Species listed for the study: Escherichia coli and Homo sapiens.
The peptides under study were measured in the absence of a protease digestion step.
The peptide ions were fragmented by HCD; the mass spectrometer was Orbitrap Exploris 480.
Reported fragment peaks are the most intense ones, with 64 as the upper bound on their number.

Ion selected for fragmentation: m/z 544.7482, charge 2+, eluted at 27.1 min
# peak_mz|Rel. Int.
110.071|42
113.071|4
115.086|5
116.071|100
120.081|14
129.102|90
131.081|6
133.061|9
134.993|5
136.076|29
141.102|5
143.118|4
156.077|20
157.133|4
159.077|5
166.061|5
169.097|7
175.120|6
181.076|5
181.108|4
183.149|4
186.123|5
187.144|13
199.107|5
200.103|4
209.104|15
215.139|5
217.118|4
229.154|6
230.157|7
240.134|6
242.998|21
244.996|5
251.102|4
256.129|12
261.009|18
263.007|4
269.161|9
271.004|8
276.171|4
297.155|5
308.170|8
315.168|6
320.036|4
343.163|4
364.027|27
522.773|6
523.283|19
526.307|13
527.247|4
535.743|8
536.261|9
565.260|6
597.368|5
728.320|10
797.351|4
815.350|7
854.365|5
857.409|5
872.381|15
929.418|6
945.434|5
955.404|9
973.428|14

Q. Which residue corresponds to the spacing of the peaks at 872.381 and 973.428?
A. The separation is 101.047, consistent with threonine (T) at residue mass 101.048.

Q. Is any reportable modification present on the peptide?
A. Nope.

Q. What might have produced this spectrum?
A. {"KADYSYSGTP": "99%"}

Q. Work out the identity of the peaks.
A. {"y1": 116.071, "imm Y": 136.076, "y2-H2O": 199.107, "y2": 217.118, "y3-H2O": 256.129, "b3-H2O": 297.155, "b3": 315.168, "y4-H2O": 343.163, "precursor-H2O²⁺": 535.743, "b5": 565.260, "b6": 728.320, "b7-H2O": 797.351, "b7": 815.350, "b8-H2O": 854.365, "b8": 872.381, "a9": 945.434, "b9-H2O": 955.404, "b9": 973.428}